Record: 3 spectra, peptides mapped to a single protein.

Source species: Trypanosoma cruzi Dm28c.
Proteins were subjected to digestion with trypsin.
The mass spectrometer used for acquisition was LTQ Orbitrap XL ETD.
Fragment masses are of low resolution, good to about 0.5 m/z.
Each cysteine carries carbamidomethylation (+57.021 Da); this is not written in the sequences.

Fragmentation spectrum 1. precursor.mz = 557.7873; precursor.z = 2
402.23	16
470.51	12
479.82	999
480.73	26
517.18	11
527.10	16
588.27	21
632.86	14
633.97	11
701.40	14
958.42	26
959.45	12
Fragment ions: 402.23 is y4, 588.27 is y6, 958.42 is y9, 479.82 is y9^2+, 959.45 is y9 13C
Proposed peptides:
1. GVPCIADGGLR [99%]

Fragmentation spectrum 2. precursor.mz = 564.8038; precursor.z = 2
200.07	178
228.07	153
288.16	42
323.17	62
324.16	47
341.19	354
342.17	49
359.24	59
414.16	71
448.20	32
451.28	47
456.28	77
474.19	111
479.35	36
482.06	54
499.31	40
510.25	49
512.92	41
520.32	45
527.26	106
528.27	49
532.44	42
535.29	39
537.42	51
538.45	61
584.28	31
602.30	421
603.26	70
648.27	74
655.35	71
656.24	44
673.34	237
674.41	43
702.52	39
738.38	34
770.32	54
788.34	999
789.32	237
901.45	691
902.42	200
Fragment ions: 288.16 is y2, 359.24 is y3, 474.19 is y4, 602.30 is y6, 673.34 is y7, 788.34 is y8, 901.45 is y9, 451.28 is y9^2+, 228.07 is b2, 341.19 is b3, 527.26 is b5, 323.17 is b3-18, 510.25 is b5-17, 200.07 is a2, 603.26 is y6 13C, 674.41 is y7 13C, 789.32 is y8 13C, 902.42 is y9 13C
Proposed peptides:
1. NLIDAGADAIR [99%]

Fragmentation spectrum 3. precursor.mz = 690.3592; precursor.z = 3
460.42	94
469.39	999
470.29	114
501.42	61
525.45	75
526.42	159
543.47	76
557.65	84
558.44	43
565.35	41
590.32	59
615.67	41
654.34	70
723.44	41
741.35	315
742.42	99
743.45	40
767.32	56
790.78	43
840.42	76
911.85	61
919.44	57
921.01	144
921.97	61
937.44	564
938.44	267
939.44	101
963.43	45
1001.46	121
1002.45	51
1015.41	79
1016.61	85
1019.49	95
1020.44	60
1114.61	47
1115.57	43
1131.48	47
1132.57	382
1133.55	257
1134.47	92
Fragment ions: 654.34 is y5, 741.35 is y6, 840.42 is y7, 937.44 is y8, 469.39 is y8^2+, 921.01 is y16^2+, 590.32 is b5, 1019.49 is b9, 1132.57 is b10, 723.44 is y6-18, 919.44 is y8-18, 1001.46 is b9-18, 1114.61 is b10-18, 742.42 is y6 13C, 938.44 is y8 13C, 1020.44 is b9 13C, 1133.55 is b10 13C
Proposed peptides:
1. DIDFVKDVSLPVSQFMTK [99%]

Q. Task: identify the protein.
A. Inosine-5'-monophosphate dehydrogenase (TCDM_09871, V5BDG8).

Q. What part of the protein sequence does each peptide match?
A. DIDFVKDVSLPVSQFMTK (158-175), NLIDAGADAIR (306-316), GVPCIADGGLR (352-362).

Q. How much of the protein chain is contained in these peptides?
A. They cover 8% of the protein, 40 of its 484 residues.